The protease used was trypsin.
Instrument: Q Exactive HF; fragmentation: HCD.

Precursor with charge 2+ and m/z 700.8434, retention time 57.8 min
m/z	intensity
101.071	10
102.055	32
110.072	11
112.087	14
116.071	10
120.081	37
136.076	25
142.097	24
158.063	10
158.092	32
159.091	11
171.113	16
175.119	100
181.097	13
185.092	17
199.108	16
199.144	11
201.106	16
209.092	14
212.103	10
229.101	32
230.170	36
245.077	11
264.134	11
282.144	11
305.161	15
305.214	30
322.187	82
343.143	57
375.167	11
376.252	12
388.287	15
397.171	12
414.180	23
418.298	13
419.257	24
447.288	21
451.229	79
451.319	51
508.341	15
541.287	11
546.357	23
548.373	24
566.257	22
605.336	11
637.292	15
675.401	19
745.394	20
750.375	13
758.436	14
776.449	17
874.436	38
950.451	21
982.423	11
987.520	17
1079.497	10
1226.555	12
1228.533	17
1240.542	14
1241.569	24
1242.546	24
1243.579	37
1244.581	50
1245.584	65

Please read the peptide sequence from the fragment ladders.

Precursor neutral mass is 1399.672 Da (m/z 700.8434, charge state 2+).

y ions, from the C-terminus, starting at water plus a proton (19.018):
y1 175.119: +156.101 = R
y2 322.187: +147.068 = F
y3 451.229: +129.042 = E
y4 566.257: +115.028 = D
y 982.423: +416.166 = a gap of unknown composition
From the final y ion to the whole peptide (MH+): 418.26 = N with the terminal +304.21

b ions, from the N-terminus, starting at a proton (1.007):
b1 419.257: +418.250 = N with the terminal +304.21
b2 605.336: +186.079 = W
b 950.451: +345.115 = a gap of unknown composition
b 1079.497: +129.046 = E
b 1226.555: +147.058 = F
Last b ion to MH+ minus water: 156.11 = R

From b 605.336, y 566.257 and the neutral mass: 230.09 = perhaps E + T, or M + V (order unknown)

Partial sequence: [+304.2071]-NW{230.09}DEFR.

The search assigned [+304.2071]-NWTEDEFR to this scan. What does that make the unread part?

The gap of 230.09 is TE, calculated 230.090.
Whole peptide: calculated 1399.669 Da, measured 1399.672.

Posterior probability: 0.99
Fragment annotation:
175.119  y(1) +R
322.187  y(2) +F
451.229  y(3) +E
566.257  y(4) +D
982.423  y(7) +WTE
419.257  b(1) +[+304.2071]-N
605.336  b(2) +W
950.451  b(5) +TED
1079.497  b(6) +E
1226.555  b(7) +F
158.092  y(1)-NH3
305.161  y(2)-NH3
102.055  immonium E
112.087  immonium R-NH3
120.081  immonium F
159.091  immonium W
305.214  whole tag